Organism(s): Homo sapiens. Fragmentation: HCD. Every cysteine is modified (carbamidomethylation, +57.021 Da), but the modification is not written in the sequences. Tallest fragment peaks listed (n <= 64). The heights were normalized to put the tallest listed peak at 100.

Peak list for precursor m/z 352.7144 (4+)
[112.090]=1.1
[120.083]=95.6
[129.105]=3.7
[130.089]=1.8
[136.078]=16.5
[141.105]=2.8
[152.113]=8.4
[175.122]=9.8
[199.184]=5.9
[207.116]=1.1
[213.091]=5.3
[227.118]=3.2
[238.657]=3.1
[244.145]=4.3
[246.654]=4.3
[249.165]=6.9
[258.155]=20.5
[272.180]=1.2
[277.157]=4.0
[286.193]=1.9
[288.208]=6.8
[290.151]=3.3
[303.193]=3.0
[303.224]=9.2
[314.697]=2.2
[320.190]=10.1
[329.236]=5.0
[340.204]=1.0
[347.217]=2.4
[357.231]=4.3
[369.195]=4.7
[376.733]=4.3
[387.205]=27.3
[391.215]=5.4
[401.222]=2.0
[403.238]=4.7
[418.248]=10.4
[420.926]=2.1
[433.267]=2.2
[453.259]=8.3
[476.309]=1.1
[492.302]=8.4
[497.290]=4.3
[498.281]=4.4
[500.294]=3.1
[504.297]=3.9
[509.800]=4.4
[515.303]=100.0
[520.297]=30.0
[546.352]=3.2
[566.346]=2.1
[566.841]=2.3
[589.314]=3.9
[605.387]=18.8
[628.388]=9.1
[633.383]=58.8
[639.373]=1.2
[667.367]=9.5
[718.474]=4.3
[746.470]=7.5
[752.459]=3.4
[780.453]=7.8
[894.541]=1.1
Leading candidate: YVKIYLLPDRK - 90%
PTMs: none
Chemical formula: C68H110N16O16
Error: -0.1 ppm
Intensity explained: 31%
Backbone bonds with an ion: 4 of 10
Observed mass: 1406.828 Da
Residues whose order the peaks leave open: Y1-L6, R10-K11
Peak assignments: 112.090 immonium R-17 | 129.105 y1-18 | 130.089 y1-17 | 136.078 immonium Y | 152.113 y2^2 | 258.155 y4^2 | 286.193 y2-17 | 314.697 y5^2 | 369.195 int. PDR | 401.222 y3-17 | 418.248 y3 | 497.290 y4-18 | 498.281 y4-17 | 515.303 y4 | 628.388 y5